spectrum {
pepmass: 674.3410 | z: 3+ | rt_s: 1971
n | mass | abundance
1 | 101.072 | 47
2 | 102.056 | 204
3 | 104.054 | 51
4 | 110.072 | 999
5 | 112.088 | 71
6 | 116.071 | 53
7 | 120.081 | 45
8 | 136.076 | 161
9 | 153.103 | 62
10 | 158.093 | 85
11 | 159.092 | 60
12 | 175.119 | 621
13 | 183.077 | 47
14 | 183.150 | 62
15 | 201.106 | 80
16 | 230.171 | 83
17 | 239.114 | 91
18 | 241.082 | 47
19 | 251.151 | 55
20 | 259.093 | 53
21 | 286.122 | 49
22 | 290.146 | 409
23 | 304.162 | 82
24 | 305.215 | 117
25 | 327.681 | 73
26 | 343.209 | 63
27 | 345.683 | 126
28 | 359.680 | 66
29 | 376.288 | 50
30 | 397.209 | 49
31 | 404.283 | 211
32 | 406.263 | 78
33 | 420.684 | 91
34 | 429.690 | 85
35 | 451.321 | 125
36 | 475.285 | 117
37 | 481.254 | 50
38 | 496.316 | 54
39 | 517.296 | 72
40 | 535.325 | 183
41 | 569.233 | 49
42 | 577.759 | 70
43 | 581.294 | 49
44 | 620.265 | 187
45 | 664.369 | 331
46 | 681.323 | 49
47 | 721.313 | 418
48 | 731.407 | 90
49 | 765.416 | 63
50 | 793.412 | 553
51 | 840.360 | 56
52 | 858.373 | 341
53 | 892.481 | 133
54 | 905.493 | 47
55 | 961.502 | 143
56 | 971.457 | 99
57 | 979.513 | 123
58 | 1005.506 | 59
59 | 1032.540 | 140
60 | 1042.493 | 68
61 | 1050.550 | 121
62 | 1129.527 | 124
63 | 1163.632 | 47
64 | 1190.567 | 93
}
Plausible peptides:
1) [TMTpro]-VMEEVSAIHTSQDDR [99%]
Chemical formula: C77[13C]7H138N22[15N]2O31S | Mass error: +7.7 ppm | Explained intensity: 75% | Bonds covered: 12 of 14 | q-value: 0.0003 | Taxon: Mus musculus | Observed mass: 2020.001 Da | Order not shown by the fragments: S11-D13
Peak identities:
imm. H	110.072
y1	175.119
b4	793.412
y6	721.313
y2	290.146
y7	858.373
b3	664.369
b1	404.283
imm. E	102.056
y5	620.265
b2	535.325
b6-H2O	961.502
b7-H2O	1032.540
b5	892.481
y10	1129.527
b6	979.513
b7	1050.550
whole tag	305.215
y8	971.457
int. HT	239.114
y7-H2O^2+	420.684
y7^2+	429.690
y1-NH3	158.093
imm. R-NH3	112.088
y9	1042.493
a4	765.416
y7-H2O	840.360
int. IH	251.151
int. EE	259.093
imm. M	104.054
a1	376.288
b8	1163.632
int. EE-H2O	241.082
imm. Q	101.072

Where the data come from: Sample: Mus musculus. Experimental condition: run type: fraction series; material: liver; fraction: 22. Digestion was done with trypsin. Setup: Orbitrap Exploris 480, HCD.